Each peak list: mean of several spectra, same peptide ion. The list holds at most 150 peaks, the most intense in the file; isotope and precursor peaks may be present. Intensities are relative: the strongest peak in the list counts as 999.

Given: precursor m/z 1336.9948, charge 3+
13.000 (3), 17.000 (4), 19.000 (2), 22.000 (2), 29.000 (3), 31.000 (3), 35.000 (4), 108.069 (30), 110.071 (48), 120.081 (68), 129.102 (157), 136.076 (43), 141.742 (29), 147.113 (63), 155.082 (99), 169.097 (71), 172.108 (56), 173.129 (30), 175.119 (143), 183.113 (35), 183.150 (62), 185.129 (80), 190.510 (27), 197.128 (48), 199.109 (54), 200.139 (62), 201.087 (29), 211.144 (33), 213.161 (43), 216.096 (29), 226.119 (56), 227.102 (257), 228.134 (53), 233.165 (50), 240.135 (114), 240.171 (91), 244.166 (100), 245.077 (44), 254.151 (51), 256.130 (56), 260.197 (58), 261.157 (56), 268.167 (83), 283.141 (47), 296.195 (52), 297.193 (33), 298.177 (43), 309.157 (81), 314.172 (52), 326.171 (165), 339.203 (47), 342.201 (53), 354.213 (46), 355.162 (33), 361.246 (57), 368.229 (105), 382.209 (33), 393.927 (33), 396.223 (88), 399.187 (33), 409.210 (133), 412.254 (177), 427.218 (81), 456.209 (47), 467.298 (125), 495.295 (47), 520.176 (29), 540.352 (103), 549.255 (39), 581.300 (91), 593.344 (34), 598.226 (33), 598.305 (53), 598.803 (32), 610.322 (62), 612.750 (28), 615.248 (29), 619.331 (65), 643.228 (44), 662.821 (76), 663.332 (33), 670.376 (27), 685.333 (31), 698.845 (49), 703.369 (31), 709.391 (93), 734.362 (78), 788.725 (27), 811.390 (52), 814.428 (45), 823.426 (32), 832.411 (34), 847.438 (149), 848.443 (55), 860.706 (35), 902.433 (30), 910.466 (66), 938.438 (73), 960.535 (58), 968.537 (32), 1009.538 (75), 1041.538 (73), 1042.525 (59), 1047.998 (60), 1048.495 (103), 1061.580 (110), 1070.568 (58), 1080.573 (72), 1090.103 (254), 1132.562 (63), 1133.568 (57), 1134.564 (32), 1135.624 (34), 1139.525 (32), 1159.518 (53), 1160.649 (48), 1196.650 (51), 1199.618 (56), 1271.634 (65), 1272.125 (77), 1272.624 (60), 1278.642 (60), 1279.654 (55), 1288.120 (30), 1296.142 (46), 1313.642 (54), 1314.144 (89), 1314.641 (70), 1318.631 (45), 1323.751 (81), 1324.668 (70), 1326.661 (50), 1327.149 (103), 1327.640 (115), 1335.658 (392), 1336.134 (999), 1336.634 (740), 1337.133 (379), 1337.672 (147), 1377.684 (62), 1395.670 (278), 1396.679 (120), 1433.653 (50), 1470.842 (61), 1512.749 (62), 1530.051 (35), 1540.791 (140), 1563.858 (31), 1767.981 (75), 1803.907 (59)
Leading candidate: PAAKPQETSVADEAPEVTATVISYDN[Deamidated]YVTILDEETLK
Assignment confidence: 99%
Also possible: none in contention
Mods: deamidation on N26
Formula: C176H278N40O66
Bond coverage: 22 of 36
From protein: DNA polymerase I (polA, P00582)
Assignments: y1 (147.113), y2 (260.197), y3 (361.246), y5 (619.331), y6 (734.362), y7 (847.438), y8 (960.535), y9 (1061.580), y10 (1160.649), y15 2+ (902.433), b2 (169.097), b3 (240.135), b4 (368.229), b6 (593.344), b8 (823.426), b9 (910.466), b10 (1009.538), b11 (1080.573), b12 2+ (598.305), b13 (1324.668), b13 2+ (662.821), b14 (1395.670), b16 2+ (811.390), y1-H2O (129.102), b14-H2O (1377.684), b19-NH3 2+ (938.438), int(AKP) (297.193), int(PEV) (326.171), int(ILD) (342.201), int(KPQ) (354.213), int(PQE) (355.162), int(PEVT) (427.218), int(PQET) (456.209), imm Y (136.076), b12 2+ iso1 (598.803), b13 2+ iso1 (663.332), y7 iso1 (848.443), b14 iso1 (1396.679)

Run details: Origin (species): Escherichia coli. The peptide ions were fragmented by HCD.